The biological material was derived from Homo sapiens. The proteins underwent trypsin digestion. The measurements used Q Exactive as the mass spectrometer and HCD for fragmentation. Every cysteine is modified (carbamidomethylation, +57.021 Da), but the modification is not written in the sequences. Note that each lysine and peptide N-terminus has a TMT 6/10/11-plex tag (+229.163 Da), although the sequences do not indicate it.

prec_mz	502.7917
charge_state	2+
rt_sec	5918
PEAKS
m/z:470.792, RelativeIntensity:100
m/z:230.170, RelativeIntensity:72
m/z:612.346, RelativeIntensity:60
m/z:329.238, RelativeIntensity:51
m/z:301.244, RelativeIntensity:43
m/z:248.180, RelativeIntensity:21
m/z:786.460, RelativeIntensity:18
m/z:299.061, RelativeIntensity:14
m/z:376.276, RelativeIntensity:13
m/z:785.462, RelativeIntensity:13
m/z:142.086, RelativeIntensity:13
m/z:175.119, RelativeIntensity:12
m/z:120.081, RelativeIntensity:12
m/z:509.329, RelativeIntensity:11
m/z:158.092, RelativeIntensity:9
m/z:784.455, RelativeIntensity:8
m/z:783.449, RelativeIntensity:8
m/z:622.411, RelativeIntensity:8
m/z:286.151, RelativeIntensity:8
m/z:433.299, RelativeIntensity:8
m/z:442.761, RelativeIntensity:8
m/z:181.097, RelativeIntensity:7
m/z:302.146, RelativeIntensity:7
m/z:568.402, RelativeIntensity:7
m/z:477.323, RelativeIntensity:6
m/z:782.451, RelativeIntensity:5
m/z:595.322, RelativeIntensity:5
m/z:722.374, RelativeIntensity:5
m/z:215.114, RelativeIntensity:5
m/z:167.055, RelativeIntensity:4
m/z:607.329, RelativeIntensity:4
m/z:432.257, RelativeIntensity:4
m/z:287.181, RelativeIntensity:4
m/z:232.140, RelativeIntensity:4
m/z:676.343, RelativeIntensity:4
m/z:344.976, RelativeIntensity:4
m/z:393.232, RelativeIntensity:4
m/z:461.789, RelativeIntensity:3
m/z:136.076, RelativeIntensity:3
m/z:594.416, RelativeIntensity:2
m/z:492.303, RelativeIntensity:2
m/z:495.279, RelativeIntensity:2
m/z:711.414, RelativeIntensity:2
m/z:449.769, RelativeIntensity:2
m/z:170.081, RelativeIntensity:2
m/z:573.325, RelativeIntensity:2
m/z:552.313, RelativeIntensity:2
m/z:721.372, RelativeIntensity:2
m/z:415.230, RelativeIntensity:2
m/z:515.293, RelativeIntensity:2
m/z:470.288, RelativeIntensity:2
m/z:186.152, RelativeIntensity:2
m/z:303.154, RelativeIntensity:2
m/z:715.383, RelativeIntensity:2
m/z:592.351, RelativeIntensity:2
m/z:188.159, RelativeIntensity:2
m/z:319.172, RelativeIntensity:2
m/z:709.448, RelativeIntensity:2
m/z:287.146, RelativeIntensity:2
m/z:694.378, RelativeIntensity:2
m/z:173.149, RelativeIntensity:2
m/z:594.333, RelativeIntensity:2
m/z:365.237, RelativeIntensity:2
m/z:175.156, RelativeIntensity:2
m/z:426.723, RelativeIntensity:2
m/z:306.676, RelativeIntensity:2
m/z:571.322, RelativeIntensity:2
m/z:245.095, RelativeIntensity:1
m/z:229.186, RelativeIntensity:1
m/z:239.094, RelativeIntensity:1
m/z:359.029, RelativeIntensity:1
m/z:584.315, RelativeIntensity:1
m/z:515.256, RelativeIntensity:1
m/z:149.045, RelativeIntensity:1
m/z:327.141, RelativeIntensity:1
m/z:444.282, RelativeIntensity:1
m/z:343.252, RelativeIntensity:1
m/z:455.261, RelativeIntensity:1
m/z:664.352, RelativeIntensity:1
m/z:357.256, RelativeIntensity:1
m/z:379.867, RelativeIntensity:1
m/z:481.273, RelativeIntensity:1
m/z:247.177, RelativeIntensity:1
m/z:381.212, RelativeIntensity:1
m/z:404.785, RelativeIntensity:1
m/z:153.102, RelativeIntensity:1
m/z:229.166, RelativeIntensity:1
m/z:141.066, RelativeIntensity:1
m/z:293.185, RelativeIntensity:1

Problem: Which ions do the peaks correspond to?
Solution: 175.119 is y1 +R, 232.140 is y2 +G, 319.172 is y3 +S, 432.257 is y4 +I, 676.343 is y6 +PM(+15.99), 329.238 is b1 +V, 573.325 is b3 +PM(+15.99), 158.092 is y1-NH3, 215.114 is y2-NH3, 302.146 is y3-NH3, 415.230 is y4-NH3, 515.293 is y5-CH4SO, 612.346 is y6-CH4SO, 509.329 is b3-CH4SO, 622.411 is b4-CH4SO, 709.448 is b5-CH4SO, 301.244 is a1, 470.792 is parent-CH4SO++, 230.170 is tag ion

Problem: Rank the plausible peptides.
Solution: VPM(+15.99)ISGR
Estimated confidence: strong, 95%